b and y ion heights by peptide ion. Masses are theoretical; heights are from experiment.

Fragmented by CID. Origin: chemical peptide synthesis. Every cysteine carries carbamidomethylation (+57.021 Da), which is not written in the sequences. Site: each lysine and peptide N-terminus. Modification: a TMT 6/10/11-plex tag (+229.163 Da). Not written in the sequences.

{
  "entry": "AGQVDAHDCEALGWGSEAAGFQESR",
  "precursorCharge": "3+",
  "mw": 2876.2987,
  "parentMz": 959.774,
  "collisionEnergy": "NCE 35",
  "mzs": [592.272, 847.892, 865.416, 908.479, 927.907, 994.459, 1006.952, 1023.506, 1042.471, 1053.950, 1077.989, 1081.491, 1089.469, 1106.500, 1138.512, 1146.982, 1180.034, 1183.536, 1244.063, 1289.057, 1308.585, 1312.579, 1324.592, 1381.613, 1383.616, 1494.697, 1496.700, 1553.722, 1565.734, 1694.777, 1739.801, 1854.807, 1969.834],
  "intensities": [1.7, 5.1, 35.6, 16.9, 8.5, 20.3, 22.0, 13.6, 32.2, 3.4, 40.7, 32.2, 35.6, 10.2, 100.0, 1.7, 23.7, 1.7, 15.3, 1.7, 11.9, 5.1, 37.3, 91.5, 10.2, 22.0, 10.2, 3.4, 10.2, 3.4, 1.7, 5.1, 3.4],
  "ion": ["b9²⁺", "y16²⁺", "y8", "b7", "y17²⁺", "y9", "b17²⁺", "b8", "b18²⁺", "y19²⁺", "b19²⁺", "y10", "y20²⁺", "b20²⁺", "y11", "y21²⁺", "b21²⁺", "b9", "b22²⁺", "y24²⁺", "b23²⁺", "b10", "y12", "y13", "b11", "y14", "b12", "b13", "y15", "y16", "b14", "y17", "y18"]
}

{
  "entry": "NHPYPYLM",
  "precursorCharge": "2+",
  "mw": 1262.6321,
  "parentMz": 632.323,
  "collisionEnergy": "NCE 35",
  "mzs": [263.142, 344.213, 371.198, 419.724, 426.206, 460.720, 481.272, 501.256, 523.258, 557.798, 578.325, 686.322, 741.388, 783.375, 838.441, 1001.504],
  "intensities": [3.0, 3.0, 9.0, 3.0, 2.0, 1.0, 28.0, 58.0, 51.0, 46.0, 4.0, 2.0, 100.0, 16.0, 1.0, 3.0],
  "ion": ["y2", "b1", "b4²⁺", "b5²⁺", "y3", "y7²⁺", "b2", "b6²⁺", "y4", "b7²⁺", "b3", "y5", "b4", "y6", "b5", "b6"]
}

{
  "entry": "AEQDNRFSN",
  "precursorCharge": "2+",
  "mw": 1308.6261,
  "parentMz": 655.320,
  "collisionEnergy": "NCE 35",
  "mzs": [301.207, 376.670, 430.250, 472.243, 505.220, 523.262, 545.778, 558.308, 589.294, 637.305, 673.335, 752.332, 787.378, 880.391, 1009.433],
  "intensities": [3.7, 1.2, 8.5, 11.0, 2.4, 4.9, 8.5, 6.1, 21.9, 100.0, 96.3, 1.2, 4.9, 6.1, 3.7],
  "ion": ["b1", "y6²⁺", "b2", "b6²⁺", "y8²⁺", "y4", "b7²⁺", "b3", "b8²⁺", "y5", "b4", "y6", "b5", "y7", "y8"]
}

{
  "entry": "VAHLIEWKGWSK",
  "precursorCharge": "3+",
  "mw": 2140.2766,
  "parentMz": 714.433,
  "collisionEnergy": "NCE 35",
  "mzs": [325.197, 329.239, 376.276, 382.255, 400.276, 446.776, 463.308, 532.337, 537.335, 625.377, 649.387, 650.419, 689.898, 706.409, 718.445, 746.440, 746.956, 763.503, 802.982, 839.995, 871.511, 883.511, 892.545, 907.030, 1063.666, 1078.625, 1249.746, 1378.788, 1492.904],
  "intensities": [2.0, 24.0, 21.0, 2.0, 19.0, 10.0, 21.0, 8.0, 25.0, 70.0, 13.0, 37.0, 40.0, 39.0, 5.0, 32.0, 37.0, 18.0, 42.0, 20.0, 59.0, 18.0, 51.0, 100.0, 6.0, 6.0, 9.0, 4.0, 2.0],
  "ion": ["y3²⁺", "b1", "y1", "b5²⁺", "b2", "b6²⁺", "y2", "y5²⁺", "b3", "y6²⁺", "y3", "b4", "y7²⁺", "y4", "b8²⁺", "y8²⁺", "b9²⁺", "b5", "y9²⁺", "b10²⁺", "y10²⁺", "b11²⁺", "b6", "y11²⁺", "y5", "b7", "y6", "y7", "b9"]
}

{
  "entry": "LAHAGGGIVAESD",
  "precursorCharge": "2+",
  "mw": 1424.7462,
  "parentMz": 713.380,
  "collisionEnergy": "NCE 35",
  "mzs": [221.077, 343.254, 368.719, 397.230, 414.291, 421.157, 453.772, 503.306, 520.225, 538.824, 551.350, 603.346, 622.387, 633.309, 646.862, 679.409, 690.330, 736.430, 793.452, 804.373, 875.411, 906.536, 1005.604, 1012.469, 1076.641, 1083.506, 1205.684],
  "intensities": [1.0, 2.0, 3.0, 26.0, 4.0, 2.0, 57.0, 72.0, 4.0, 60.0, 13.0, 100.0, 9.0, 6.0, 47.0, 3.0, 5.0, 4.0, 5.0, 2.0, 3.0, 21.0, 18.0, 4.0, 6.0, 2.0, 1.0],
  "ion": ["y2", "b1", "b6²⁺", "b7²⁺", "b2", "y4", "b8²⁺", "b9²⁺", "y5", "b10²⁺", "b3", "b11²⁺", "b4", "y6", "b12²⁺", "b5", "y7", "b6", "b7", "y9", "y10", "b8", "b9", "y11", "b10", "y12", "b11"]
}

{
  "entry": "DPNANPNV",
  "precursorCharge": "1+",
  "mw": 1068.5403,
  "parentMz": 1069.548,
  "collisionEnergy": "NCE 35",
  "mzs": [329.182, 345.197, 556.293, 627.330, 628.305, 725.358, 741.373, 838.426, 952.469],
  "intensities": [1.0, 10.0, 8.0, 17.0, 2.0, 27.0, 100.0, 5.0, 13.0],
  "ion": ["y3", "b1", "b3", "b4", "y6", "y7", "b5", "b6", "b7"]
}

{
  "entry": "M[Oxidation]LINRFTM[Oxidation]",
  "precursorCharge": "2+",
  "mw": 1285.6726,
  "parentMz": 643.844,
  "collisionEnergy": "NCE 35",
  "mzs": [267.101, 377.206, 437.263, 490.290, 510.797, 561.321, 570.270, 603.374, 684.313, 717.417, 797.397, 873.518, 910.482],
  "intensities": [3.8, 7.7, 7.7, 5.8, 5.8, 21.2, 17.3, 100.0, 5.8, 1.9, 5.8, 3.8, 9.6],
  "ion": ["y2", "b1", "b5²⁺", "b2", "b6²⁺", "b7²⁺", "y4", "b3", "y5", "b4", "y6", "b5", "y7"]
}

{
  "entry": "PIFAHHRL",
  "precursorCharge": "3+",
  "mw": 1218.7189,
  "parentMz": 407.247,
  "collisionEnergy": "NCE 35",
  "mzs": [213.135, 281.664, 288.203, 317.183, 425.262, 440.307, 466.769, 544.819, 562.321, 587.375, 633.358, 658.413, 795.471],
  "intensities": [7.5, 62.5, 12.5, 12.5, 100.0, 5.0, 7.5, 10.0, 42.5, 40.0, 10.0, 77.5, 5.0],
  "ion": ["y3²⁺", "y4²⁺", "y2", "y5²⁺", "y3", "b2", "b6²⁺", "b7²⁺", "y4", "b3", "y5", "b4", "b5"]
}

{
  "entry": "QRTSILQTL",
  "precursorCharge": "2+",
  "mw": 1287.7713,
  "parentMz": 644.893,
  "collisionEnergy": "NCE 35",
  "mzs": [233.150, 351.708, 358.229, 361.208, 408.250, 464.793, 474.292, 514.330, 528.822, 579.346, 587.376, 615.378, 702.410, 815.494, 928.578, 931.557, 1056.636],
  "intensities": [4.0, 3.0, 3.0, 2.0, 7.0, 15.0, 2.0, 14.0, 100.0, 56.0, 8.0, 3.0, 2.0, 11.0, 22.0, 4.0, 15.0],
  "ion": ["y2", "b4²⁺", "b1", "y3", "b5²⁺", "b6²⁺", "y4", "b2", "b7²⁺", "b8²⁺", "y5", "b3", "b4", "b5", "b6", "y8", "b7"]
}

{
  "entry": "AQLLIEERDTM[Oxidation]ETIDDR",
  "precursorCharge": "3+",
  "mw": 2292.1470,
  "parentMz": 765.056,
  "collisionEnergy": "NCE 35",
  "mzs": [290.146, 429.266, 542.350, 591.856, 619.305, 634.283, 649.369, 655.434, 698.804, 699.893, 748.347, 768.518, 837.932, 888.456, 897.561, 932.951, 996.430, 1002.511, 1026.603, 1060.025],
  "intensities": [28.1, 3.1, 3.1, 3.1, 6.2, 6.2, 15.6, 9.4, 12.5, 12.5, 6.2, 3.1, 9.4, 6.2, 21.9, 3.1, 3.1, 100.0, 6.2, 28.1],
  "ion": ["y2", "b2", "b3", "b8²⁺", "y5", "y10²⁺", "b9²⁺", "b4", "y11²⁺", "b10²⁺", "y6", "b5", "b12²⁺", "b13²⁺", "b6", "y15²⁺", "y8", "b15²⁺", "b7", "b16²⁺"]
}

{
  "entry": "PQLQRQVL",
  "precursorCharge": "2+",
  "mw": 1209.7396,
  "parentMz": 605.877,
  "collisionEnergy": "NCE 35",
  "mzs": [231.170, 359.229, 378.740, 426.766, 455.282, 490.796, 515.330, 540.330, 568.366, 643.389, 696.424, 756.473, 852.525, 884.531, 980.584],
  "intensities": [4.0, 2.0, 2.0, 29.0, 17.0, 61.0, 7.0, 100.0, 21.0, 6.0, 24.0, 7.0, 6.0, 4.0, 1.0],
  "ion": ["y2", "y3", "y6²⁺", "b5²⁺", "b2", "b6²⁺", "y4", "b7²⁺", "b3", "y5", "b4", "y6", "b5", "y7", "b6"]
}

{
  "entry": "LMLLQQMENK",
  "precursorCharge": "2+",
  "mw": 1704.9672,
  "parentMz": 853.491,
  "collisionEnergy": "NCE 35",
  "mzs": [343.254, 376.276, 474.295, 490.319, 560.305, 587.379, 619.361, 700.463, 750.402, 828.521, 878.460, 956.580, 1006.519, 1087.620, 1119.603, 1216.663, 1232.687, 1330.706, 1363.728],
  "intensities": [44.0, 20.0, 82.0, 51.0, 3.0, 100.0, 42.0, 88.0, 61.0, 61.0, 47.0, 47.0, 76.0, 26.0, 83.0, 39.0, 53.0, 17.0, 55.0],
  "ion": ["b1", "y1", "b2", "y2", "y7²⁺", "b3", "y3", "b4", "y4", "b5", "y5", "b6", "y6", "b7", "y7", "b8", "y8", "b9", "y9"]
}